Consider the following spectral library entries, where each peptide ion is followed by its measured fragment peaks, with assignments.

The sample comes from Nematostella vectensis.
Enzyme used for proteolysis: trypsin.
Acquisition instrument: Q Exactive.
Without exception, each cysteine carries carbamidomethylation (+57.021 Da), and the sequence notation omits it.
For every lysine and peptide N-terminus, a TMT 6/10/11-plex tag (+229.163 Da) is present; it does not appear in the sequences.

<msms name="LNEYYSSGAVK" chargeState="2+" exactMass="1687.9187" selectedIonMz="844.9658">
<mass>100.103 110.071 136.075 138.054 140.046 150.055 158.135 164.046 168.065 175.118 176.159 182.057 186.075 188.159 229.166 230.169 248.180 266.077 284.088 289.093 307.104 315.258 325.115 343.253 351.198 355.193 358.227 369.208 376.274 433.295 457.296 475.342 513.250 546.380 554.278 558.344 586.338 603.400 625.385 650.345 690.432 721.403 749.400 777.462 791.456 813.444 834.941 884.467 912.462 940.526 999.495 1086.528 1103.587 1143.546 1186.596 1214.586 1232.633 1313.655 1346.671 1459.753 1513.775 1530.791 1531.789 1670.910</mass>
<h>3.32 4.75 5.50 7.89 50.73 5.17 6.17 7.87 14.54 8.01 16.82 6.66 4.41 10.64 3.38 100.00 3.52 10.55 7.06 4.80 14.21 16.24 8.18 24.37 5.56 5.51 3.14 7.14 45.87 8.07 13.11 11.03 3.15 6.57 3.78 10.66 29.05 11.37 4.30 3.61 13.21 8.23 21.36 19.19 4.71 8.86 4.27 5.92 16.09 17.79 6.50 4.46 11.36 9.02 3.72 16.00 6.37 10.39 13.92 8.09 8.32 16.93 53.22 10.86</h>
<assignment>"" "" "Imm-Y" "" "" "" "" "" "" "" "" "" "" "" "" "intact tag" "" "" "" "" "" "a1+" "" "b1+" "" "" "" "" "y1+" "" "b2+" "y2+" "" "y3+" "" "a3+" "b3+" "y4+" "" "" "y5+" "a4+" "b4+" "y6+" "" "" "" "a5+" "b5+" "y7+" "b6+" "b7+" "y8+" "b8+" "a9+" "b9+" "y9+" "b10+" "y10+" "" "" "" "" ""</assignment>
</msms>
Certainty: firm

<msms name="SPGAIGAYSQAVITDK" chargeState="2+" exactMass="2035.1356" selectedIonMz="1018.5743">
<mass>101.071 110.071 120.081 136.075 138.054 140.047 150.054 155.081 158.136 164.046 168.065 175.118 176.159 182.057 186.075 188.159 204.086 226.118 230.169 248.180 266.078 287.191 289.094 289.206 307.104 311.206 317.201 325.115 355.193 369.209 376.274 467.261 471.276 476.306 491.301 514.318 528.334 542.311 592.349 627.398 655.395 705.432 712.418 783.452 804.499 860.976 875.534 946.516 1010.069 1033.554 1090.629 1161.613 1232.646 1253.690 1331.712 1381.749 1382.750 1445.798 1495.841 1661.870 1720.940 1807.971 1879.022 1880.013</mass>
<h>3.92 5.75 3.60 12.48 12.19 33.06 4.27 5.26 3.74 6.54 10.97 9.19 23.58 6.18 4.64 11.35 7.06 13.53 100.00 9.20 5.32 4.26 4.95 20.06 9.09 6.58 49.49 7.12 8.23 7.92 63.43 3.88 5.06 3.57 11.46 7.96 4.64 25.73 23.12 6.80 15.95 18.64 9.49 11.74 7.03 7.59 7.91 6.27 11.99 3.64 7.61 3.92 7.54 3.91 5.00 7.65 16.91 6.21 5.04 6.70 13.87 3.74 7.24 20.41</h>
<assignment>"Imm-Q" "" "" "Imm-Y" "" "" "" "internal-PG" "" "" "" "" "" "" "" "" "" "internal-PGA" "intact tag" "" "" "" "" "a1+" "" "" "b1+" "" "" "" "y1+" "internal-PGAIGA" "b3+" "" "y2+" "a4+" "" "b4+" "y3+" "a5+" "b5+" "y4+" "b6+" "b7+" "y5+" "" "y6+" "b8+" "" "b9+" "y8+" "b10+" "b11+" "y9+" "b12+" "y11+" "" "" "" "" "" "" "" ""</assignment>
</msms>
Certainty: firm

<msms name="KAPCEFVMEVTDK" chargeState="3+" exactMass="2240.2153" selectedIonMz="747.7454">
<mass>102.055 110.071 120.081 136.075 140.047 158.135 159.091 175.118 176.159 188.159 201.122 203.120 219.146 230.169 233.094 248.180 261.090 280.220 322.150 343.252 360.157 376.274 387.130 430.298 491.301 501.336 504.206 522.296 539.337 587.426 592.348 595.829 622.372 630.469 645.369 658.463 684.449 691.416 715.863 737.398 802.449 820.458 887.550 915.547 951.497 977.651 1006.530 1016.593 1023.560 1042.048 1044.588 1050.568 1074.704 1163.661 1191.655 1197.627 1262.729 1290.724 1421.763 1550.805 1649.872 1926.939 2066.077 2084.091</mass>
<h>4.01 28.54 15.73 5.95 4.65 4.39 10.16 6.68 14.99 4.38 6.20 3.06 5.99 71.39 2.99 10.62 7.48 5.83 8.90 3.26 4.77 73.19 3.16 4.49 20.07 4.25 9.11 3.78 3.31 18.40 43.85 3.29 3.17 12.05 3.05 20.89 4.43 29.03 4.31 4.47 5.34 22.09 8.95 8.01 29.86 6.38 4.00 23.69 7.55 4.22 84.23 8.25 10.30 38.16 100.00 3.45 15.12 65.62 23.85 27.27 4.53 2.96 4.73 17.27</h>
<assignment>"Imm-E" "" "Imm-F" "" "" "" "" "" "" "" "internal-VT" "" "" "intact tag" "internal-ME-CO" "" "internal-ME" "" "" "" "internal-VME" "y1+" "internal-PCE" "" "y2+" "" "" "" "" "b1+" "y3+" "" "" "a2+" "" "b2+" "" "y4+" "" "" "y5-H2O+" "y5+" "a4+" "b4+" "y6+" "" "" "a5+" "" "" "b5+" "y7+" "" "a6+" "b6+" "y8+" "a7+" "b7+" "b8+" "b9+" "b10+" "" "" ""</assignment>
</msms>
Certainty: firm

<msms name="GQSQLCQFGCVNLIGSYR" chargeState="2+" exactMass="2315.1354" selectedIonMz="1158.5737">
<mass>112.087 120.081 133.043 136.075 138.055 140.047 158.092 164.047 168.065 171.076 175.119 176.159 188.159 230.169 259.196 287.191 289.095 307.104 321.155 325.116 355.195 376.274 386.258 415.249 425.214 433.295 474.285 482.234 502.280 519.307 595.318 602.344 612.329 627.402 630.338 655.395 708.403 715.427 743.421 822.443 875.454 903.450 938.549 1003.516 1031.512 1138.567 1144.068 1150.063 1178.579 1235.602 1285.630 1413.688 1414.692 1573.721 1608.733 1686.797 1687.806 1721.834 1815.857 1902.894 2087.958 2141.981 2159.013 2300.113</mass>
<h>11.64 9.03 9.93 12.50 9.05 38.89 11.43 8.58 11.98 10.80 61.77 19.40 16.54 100.00 8.68 38.13 8.09 14.47 11.62 9.77 8.31 15.56 15.44 42.82 9.77 18.41 12.55 45.61 28.56 11.74 22.17 21.28 10.37 9.29 69.09 12.77 9.55 10.66 38.38 16.69 10.72 28.56 10.08 9.05 29.27 27.05 8.70 22.92 21.92 9.07 15.01 9.16 19.09 22.20 9.27 9.88 23.71 10.36 9.63 17.20 11.83 13.02 44.31 74.27</h>
<assignment>"Imm-R-NH3" "Imm-F" "Imm-C(cam)" "Imm-Y" "" "" "y1-NH3+" "" "" "" "y1+" "" "" "intact tag" "a1+" "b1+" "internal-CQ" "" "y2-NH3+" "" "" "" "" "b2+" "y3+" "" "a3+" "y4+" "b3+" "" "y5+" "a4+" "b4-H2O+" "" "b4+" "" "y6+" "a5+" "b5+" "y7+" "a6+" "b6+" "" "a7+" "b7+" "y10+" "" "prec-NH3++" "b8+" "b9+" "y11+" "y12+" "" "y13+" "b12+" "y14+" "" "b13+" "" "" "" "" "" ""</assignment>
</msms>
Certainty: firm

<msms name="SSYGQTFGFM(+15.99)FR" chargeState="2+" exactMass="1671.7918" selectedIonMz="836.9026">
<mass>112.087 120.080 158.092 175.118 176.159 188.159 190.097 203.117 205.096 230.169 231.112 276.181 288.133 289.206 305.159 317.201 320.170 322.186 348.165 363.188 376.238 386.222 388.196 404.233 427.215 491.743 529.259 539.300 567.295 609.312 624.316 641.343 667.359 724.379 752.374 756.379 825.426 853.421 857.426 972.494 985.486 1000.489 1039.501 1042.506 1057.510 1176.584 1204.579 1287.614 1292.600 1379.632 1380.666 1407.643 1433.648 1450.668 1451.666 1564.768 1578.784 1590.782 1608.793 1657.768</mass>
<h>1.74 13.73 2.86 9.45 3.54 2.67 1.74 1.57 1.07 13.98 1.52 1.63 1.24 3.59 4.49 6.59 1.26 3.46 1.95 1.56 2.53 1.01 3.20 4.92 1.21 1.19 1.16 3.60 3.59 1.75 3.01 1.09 1.22 2.08 6.69 1.76 1.48 6.22 2.08 3.22 1.14 3.30 1.45 3.98 7.33 8.35 4.07 1.82 5.07 5.00 1.34 1.13 2.92 7.81 25.22 2.95 1.24 5.75 100.00 2.60</h>
<assignment>"Imm-R-NH3" "Imm-F" "y1-NH3+" "y1+" "" "" "" "" "" "intact tag" "" "" "" "a1+" "y2-NH3+" "b1+" "" "y2+" "" "" "a2+" "b2-H2O+" "" "b2+" "" "" "" "a3+" "b3+" "y5-CH4SO+" "b4+" "" "" "a5+" "b5+" "y6-CH4SO+" "a6+" "b6+" "y7-CH4SO+" "a7+" "y8-CH4SO+" "b7+" "b8-H2O+" "y9-CH4SO+" "b8+" "a9+" "b9+" "b10-CH4SO+" "y11-CH4SO+" "" "" "" "" "" "" "" "" "" "" ""</assignment>
</msms>
Certainty: firm